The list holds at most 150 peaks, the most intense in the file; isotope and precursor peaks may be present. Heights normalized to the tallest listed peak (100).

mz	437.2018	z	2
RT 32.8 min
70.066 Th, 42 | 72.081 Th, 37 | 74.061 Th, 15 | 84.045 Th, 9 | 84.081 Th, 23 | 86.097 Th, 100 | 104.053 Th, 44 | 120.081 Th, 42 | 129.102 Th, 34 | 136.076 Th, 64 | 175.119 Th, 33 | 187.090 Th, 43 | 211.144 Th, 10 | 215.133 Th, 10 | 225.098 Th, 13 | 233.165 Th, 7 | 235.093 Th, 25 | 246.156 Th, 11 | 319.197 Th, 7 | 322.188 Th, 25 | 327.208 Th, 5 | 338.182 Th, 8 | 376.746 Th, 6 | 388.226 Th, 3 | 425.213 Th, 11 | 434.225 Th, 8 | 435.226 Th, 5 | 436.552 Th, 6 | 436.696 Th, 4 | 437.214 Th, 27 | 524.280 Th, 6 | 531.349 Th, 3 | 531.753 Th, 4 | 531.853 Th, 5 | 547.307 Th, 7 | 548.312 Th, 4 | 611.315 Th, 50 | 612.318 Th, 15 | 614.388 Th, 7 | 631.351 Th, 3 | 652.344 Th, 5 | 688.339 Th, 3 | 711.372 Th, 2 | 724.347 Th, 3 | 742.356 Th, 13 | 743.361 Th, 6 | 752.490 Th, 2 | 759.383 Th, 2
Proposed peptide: MMSVYSR
Posterior probability: 98%
Modifications: none | Molecular formula: C36H60N10O11S2 | Monoisotopic mass: 872.3884 Da | Mass error: +0.7 ppm | Backbone bonds with an ion: 5 of 6 | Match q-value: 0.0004 | Observed mass: 872.389 Da
Peak labels:
72.081	V immonium
104.053	M immonium
136.076	Y immonium
175.119	y1
235.093	a2
425.213	y3
524.280	y4
611.315	y5
612.318	y5 isotope
724.347	y6-H2O
742.356	y6
743.361	y6 isotope
Looks chimeric with: SHLGTTYLDTAK/3 at m/z 436.23, with b2 225.098, y3 319.197, b3 338.182, y4 434.225, y5 547.307

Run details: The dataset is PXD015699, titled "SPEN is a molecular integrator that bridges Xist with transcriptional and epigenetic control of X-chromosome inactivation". The sample was sourced from Mus musculus. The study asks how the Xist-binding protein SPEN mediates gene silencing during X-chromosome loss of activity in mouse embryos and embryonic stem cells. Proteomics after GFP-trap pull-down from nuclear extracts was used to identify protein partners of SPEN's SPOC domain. Conditions of this sample: material: nuclear extract; extract: GFP-trap immunoprecipitate. enzyme=trypsin. Fragment spectra were generated by HCD and measured on Q Exactive HF-X.